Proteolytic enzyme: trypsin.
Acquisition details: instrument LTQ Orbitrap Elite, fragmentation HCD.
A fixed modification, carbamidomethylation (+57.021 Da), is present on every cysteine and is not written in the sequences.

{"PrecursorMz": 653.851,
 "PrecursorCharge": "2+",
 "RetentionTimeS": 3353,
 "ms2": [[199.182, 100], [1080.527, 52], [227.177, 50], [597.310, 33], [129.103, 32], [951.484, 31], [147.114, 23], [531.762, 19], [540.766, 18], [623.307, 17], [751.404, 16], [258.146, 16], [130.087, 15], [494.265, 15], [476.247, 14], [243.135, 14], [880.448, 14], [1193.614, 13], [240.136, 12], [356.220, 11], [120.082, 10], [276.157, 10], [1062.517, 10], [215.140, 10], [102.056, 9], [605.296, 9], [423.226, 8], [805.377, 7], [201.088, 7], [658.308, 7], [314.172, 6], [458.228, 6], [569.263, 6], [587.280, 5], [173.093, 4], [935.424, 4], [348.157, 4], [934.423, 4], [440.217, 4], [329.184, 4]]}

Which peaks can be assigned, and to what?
[(147.114, "y1 +K"), (276.157, "y2 +E"), (423.226, "y3 +F"), (494.265, "y4 +A"), (623.307, "y5 +E"), (751.404, "y6 +K"), (880.448, "y7 +E"), (951.484, "y8 +A"), (476.247, "y8²⁺"), (1080.527, "y9 +E"), (540.766, "y9²⁺"), (1193.614, "y10 +L"), (597.310, "y10²⁺"), (227.177, "b2 +IL"), (356.220, "b3 +E"), (129.103, "y1-H2O"), (130.087, "y1-NH3"), (258.146, "y2-H2O"), (605.296, "y5-H2O"), (1062.517, "y9-H2O"), (531.762, "y9-H2O²⁺"), (199.182, "a2"), (173.093, "internal-EA-CO"), (201.088, "internal-EA"), (215.140, "internal-LE-CO"), (243.135, "internal-LE"), (314.172, "internal-LEA"), (329.184, "internal-AEK"), (348.157, "internal-EAF"), (458.228, "internal-EAEK"), (102.056, "immonium E"), (120.082, "immonium F")]

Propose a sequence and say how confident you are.
ILEAEKEAFEK 99%

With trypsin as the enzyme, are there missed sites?
Count: 1. Location: after K6.

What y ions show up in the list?
y1, y2, y3, y4, y5, y6, y7, y8, y9 and y10.